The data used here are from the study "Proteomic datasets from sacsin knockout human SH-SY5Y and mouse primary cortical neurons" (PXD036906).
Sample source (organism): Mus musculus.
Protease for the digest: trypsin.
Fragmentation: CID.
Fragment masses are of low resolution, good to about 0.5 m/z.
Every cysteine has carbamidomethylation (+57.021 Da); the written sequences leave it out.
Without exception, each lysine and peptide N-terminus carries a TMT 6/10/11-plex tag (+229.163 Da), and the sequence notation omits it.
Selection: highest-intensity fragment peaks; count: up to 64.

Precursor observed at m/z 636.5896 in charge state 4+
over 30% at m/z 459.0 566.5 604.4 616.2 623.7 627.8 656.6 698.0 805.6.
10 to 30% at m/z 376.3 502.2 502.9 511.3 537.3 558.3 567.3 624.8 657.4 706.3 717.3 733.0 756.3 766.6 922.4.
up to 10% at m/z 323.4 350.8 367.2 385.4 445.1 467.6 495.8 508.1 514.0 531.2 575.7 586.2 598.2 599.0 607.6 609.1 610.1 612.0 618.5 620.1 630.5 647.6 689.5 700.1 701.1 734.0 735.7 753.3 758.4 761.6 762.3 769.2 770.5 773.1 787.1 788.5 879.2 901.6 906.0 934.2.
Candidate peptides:
1. TQLQSFSQYVENRPEMK (0.98)
Modifications: only the fixed ones
Elemental formula: C106[13C]8H181N27[15N]2O34S
Monoisotopic mass: 2542.3256 Da
Mass error: +1.5 ppm
Cleavages seen: 9 of 16
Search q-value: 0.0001
Species: Mus musculus
Precursor neutral mass: 2542.329 Da
Residues whose order the peaks leave open: T1-Q2, L3-Q4, S7-Q8, E11-N12, P14-K17
Labelled peaks: 367.2 y4^2, 445.1 y5^2, 459.0 b2, 537.3 y11^3, 566.5 y7^2 or b8-H2O^2, 616.2 y8^2, 656.6 b9^2, 698.0 y9^2, 700.1 b4, 701.1 b4 isotope, 706.3 b10^2, 733.0 y4, 734.0 y4 isotope, 761.6 y10^2 or b11-H2O^2, 769.2 b5-H2O, 787.1 b5, 805.6 y11^2, 906.0 b13^2, 922.4 y13^2, 934.2 b6